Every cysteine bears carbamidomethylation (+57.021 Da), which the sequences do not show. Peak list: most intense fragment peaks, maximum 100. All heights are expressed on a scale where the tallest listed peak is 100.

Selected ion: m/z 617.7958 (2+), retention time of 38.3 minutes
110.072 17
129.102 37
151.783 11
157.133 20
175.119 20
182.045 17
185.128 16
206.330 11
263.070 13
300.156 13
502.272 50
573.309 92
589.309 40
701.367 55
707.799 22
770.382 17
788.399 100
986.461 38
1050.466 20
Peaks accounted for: 175.12 y1 +R; 502.27 y5; 573.31 y6 +A; 701.37 y7 +Q; 788.40 y8 +S; 1050.47 y10 +DM(ox); 185.13 b2 +AL; 300.16 b3 +D; 770.38 y8-H2O; 986.46 y10-CH4SO; 157.13 a2; 263.07 internal DM(ox)
Ranked matches:
1) ALDM(ox)SQAANAAR - 0.99
PTMs: oxidation on M4
Molecular formula: C48H83N17O19S
Calculated mass: 1233.5772 Da
Matched intensity: 74%
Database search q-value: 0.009
Precursor neutral mass: 1233.577 Da
Residues whose order the peaks leave open: A1-L2, A8-A11

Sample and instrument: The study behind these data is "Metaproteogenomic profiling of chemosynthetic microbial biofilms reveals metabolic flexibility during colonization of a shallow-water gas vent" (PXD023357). Experimental condition: organism: microbial mat metagenome (Epsilon- and Gammaproteobacteria); material: filamentous microbial biofilm; setting: shallow-water marine gas vent, about 3 m depth; extract: total protein, Laemmli buffer and urea, in-gel trypsin digest; method: label-free nanoLC-MS/MS, C18, Q Exactive HF, data-dependent acquisition. Digestion of the proteins employed trypsin.